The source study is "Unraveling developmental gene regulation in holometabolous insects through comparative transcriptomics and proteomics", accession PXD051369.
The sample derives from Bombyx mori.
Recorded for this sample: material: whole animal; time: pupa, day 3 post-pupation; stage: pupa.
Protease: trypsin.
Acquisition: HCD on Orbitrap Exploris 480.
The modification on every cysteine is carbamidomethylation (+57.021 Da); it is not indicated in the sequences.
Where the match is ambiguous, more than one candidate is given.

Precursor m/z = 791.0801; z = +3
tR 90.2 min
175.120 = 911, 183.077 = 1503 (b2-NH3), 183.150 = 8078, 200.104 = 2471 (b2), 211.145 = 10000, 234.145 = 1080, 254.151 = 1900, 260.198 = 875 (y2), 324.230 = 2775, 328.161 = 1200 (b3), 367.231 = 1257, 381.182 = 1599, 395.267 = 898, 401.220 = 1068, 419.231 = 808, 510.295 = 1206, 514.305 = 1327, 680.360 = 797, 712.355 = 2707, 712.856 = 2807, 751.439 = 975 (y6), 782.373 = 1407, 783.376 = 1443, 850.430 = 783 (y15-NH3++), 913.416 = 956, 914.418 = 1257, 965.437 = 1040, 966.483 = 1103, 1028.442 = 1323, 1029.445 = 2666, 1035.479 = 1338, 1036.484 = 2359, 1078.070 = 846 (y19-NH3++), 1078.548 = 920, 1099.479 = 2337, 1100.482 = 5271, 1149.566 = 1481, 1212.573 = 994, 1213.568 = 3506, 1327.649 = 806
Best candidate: AQQLVDQTHDASLNVYLQSIK - tentative
Measured neutral mass: 2370.218 Da
Looks chimeric with: GVPLIADMSSNIM(ox)SK [z=2] - y2 234.145, b3 254.151, y3 381.182, y7 782.373, y8 913.416, y9 1028.442, y10 1099.479